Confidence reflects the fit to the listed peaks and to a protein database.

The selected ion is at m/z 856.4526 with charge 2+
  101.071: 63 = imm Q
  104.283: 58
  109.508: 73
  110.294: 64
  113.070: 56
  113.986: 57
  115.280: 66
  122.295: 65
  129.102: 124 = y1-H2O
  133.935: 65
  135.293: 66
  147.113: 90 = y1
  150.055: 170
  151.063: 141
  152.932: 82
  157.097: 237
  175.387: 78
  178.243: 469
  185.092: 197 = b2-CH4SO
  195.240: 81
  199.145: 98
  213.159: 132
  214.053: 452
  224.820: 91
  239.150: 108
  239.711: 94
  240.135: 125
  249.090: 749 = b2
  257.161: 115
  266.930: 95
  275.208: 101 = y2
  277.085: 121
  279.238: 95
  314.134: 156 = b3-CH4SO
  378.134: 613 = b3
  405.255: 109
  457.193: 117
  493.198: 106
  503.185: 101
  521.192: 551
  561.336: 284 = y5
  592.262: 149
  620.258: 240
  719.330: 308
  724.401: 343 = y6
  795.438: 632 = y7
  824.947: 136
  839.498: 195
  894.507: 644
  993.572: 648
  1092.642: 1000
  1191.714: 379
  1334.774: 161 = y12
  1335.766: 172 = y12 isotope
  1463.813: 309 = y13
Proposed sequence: TM[+15.9949]EEVVVIAYGTQKK 90%; TM[+15.9949]EEVVIVAYGTQKK 5%
Modified residues: oxidation on M2 | Chemical formula: C75H126N18O25S | Theoretical neutral mass: 1710.8862 Da | Explained intensity: 33% | Cleavages seen: 7 of 14 | Protein match: TonB-dependent receptor (D2S45_09360, A0A3R8G5D9) | Residues: 98-112 | Order not fixed by the main ion series: T1-M2, E4-I8, G11-Q13

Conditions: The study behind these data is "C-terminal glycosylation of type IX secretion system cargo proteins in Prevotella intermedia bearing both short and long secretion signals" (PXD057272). Organism of origin: Prevotella intermedia ATCC 25611 = DSM 20706. Recorded for this sample: strain: ATCC 25611; medium: brain-heart infusion and tryptic soy broth with hemin, vitamin K and cysteine; time: 24 h growth. Digestion was done with trypsin. Analysis was carried out on Orbitrap Fusion Lumos.